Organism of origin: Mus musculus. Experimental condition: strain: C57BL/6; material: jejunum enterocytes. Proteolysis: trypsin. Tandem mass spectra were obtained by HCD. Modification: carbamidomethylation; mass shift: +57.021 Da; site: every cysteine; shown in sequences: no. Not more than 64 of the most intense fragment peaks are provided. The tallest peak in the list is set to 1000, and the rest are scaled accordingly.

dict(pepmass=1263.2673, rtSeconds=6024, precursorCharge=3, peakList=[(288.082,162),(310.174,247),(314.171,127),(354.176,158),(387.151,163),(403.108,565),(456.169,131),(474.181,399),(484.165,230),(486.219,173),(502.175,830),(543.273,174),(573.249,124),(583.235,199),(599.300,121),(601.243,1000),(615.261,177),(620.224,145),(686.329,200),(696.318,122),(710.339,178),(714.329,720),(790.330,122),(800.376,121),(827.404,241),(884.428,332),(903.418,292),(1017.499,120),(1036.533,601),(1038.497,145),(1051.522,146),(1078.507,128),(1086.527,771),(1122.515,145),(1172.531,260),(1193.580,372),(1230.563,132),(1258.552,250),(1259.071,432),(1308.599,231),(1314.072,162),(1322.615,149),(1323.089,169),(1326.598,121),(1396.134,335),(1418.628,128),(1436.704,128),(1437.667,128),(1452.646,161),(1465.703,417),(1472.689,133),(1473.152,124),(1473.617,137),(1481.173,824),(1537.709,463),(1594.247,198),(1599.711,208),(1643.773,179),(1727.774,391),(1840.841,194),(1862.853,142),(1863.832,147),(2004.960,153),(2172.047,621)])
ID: DGDDVVIIGLFQGDGDPAYLQYQDAANNLREDYK
ID confidence: confident
PTMs: none | Elemental formula: C166H247N43O59 | Matched intensity: 72% | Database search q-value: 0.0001 | Source protein: Protein disulfide-isomerase A4 (Pdia4, P08003) | Protein positions: 295-328 | Residues whose order the peaks leave open: D1-D3, G13-D14, G15-D16, P17-Y19, N27-L29, R30-D32, Y33-K34
Peaks accounted for: 310.174 -> y2, 710.339 -> y5, 1051.522 -> y8, 1193.580 -> y10, 1308.599 -> y11, 1436.704 -> y12, 1599.711 -> y13, 800.376 -> y13²⁺, 1727.774 -> y14, 1840.841 -> y15, 2172.047 -> y18, 1086.527 -> y18²⁺, 1172.531 -> y20²⁺, 1258.552 -> y22²⁺, 1322.615 -> y23²⁺, 1396.134 -> y24²⁺, 1452.646 -> y25²⁺, 1481.173 -> y26²⁺, 1537.709 -> y27²⁺, 1594.247 -> y28²⁺, 1643.773 -> y29²⁺, 288.082 -> b3, 403.108 -> b4, 502.175 -> b5, 601.243 -> b6, 714.329 -> b7, 827.404 -> b8, 884.428 -> b9, 1418.628 -> y12-H2O, 1314.072 -> y23-NH3²⁺, 1472.689 -> y26-NH3²⁺, 484.165 -> b5-H2O, 583.235 -> b6-H2O, 696.318 -> b7-H2O, 474.181 -> a5, 573.249 -> a6, 686.329 -> a7, 314.171 -> internal DVV, 387.151 -> internal GDDV